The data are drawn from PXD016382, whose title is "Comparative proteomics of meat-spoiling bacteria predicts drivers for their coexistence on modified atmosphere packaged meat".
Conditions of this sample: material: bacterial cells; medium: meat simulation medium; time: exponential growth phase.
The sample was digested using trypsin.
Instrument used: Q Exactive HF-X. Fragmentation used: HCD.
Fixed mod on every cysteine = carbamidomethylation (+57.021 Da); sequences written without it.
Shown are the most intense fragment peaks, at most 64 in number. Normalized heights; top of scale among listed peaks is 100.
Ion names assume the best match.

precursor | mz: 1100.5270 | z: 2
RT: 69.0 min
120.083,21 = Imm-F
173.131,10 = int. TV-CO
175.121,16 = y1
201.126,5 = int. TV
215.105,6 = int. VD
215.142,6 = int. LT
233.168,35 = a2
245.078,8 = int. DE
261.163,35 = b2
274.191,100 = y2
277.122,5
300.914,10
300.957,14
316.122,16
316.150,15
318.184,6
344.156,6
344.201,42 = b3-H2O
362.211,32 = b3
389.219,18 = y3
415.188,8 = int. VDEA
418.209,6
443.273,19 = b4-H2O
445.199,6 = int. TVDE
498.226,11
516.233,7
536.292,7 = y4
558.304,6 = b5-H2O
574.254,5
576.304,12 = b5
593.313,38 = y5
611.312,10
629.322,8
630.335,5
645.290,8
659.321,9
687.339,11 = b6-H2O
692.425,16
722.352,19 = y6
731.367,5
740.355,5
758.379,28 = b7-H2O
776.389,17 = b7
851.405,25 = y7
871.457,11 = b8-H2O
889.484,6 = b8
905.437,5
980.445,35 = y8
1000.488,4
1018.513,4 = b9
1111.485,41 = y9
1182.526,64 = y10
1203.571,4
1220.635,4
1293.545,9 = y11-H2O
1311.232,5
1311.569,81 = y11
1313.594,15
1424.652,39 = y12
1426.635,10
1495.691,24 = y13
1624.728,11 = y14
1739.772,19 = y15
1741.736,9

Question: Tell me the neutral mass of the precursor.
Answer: It comes to 2199.039 Da, via (m/z − 1.00728) × 2.

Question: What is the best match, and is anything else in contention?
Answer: FLTVDEAIEAMEEEGFDVR
Confidence in the match: firm, 99%

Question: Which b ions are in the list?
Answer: b2, b3, b5, b7, b8 and b9.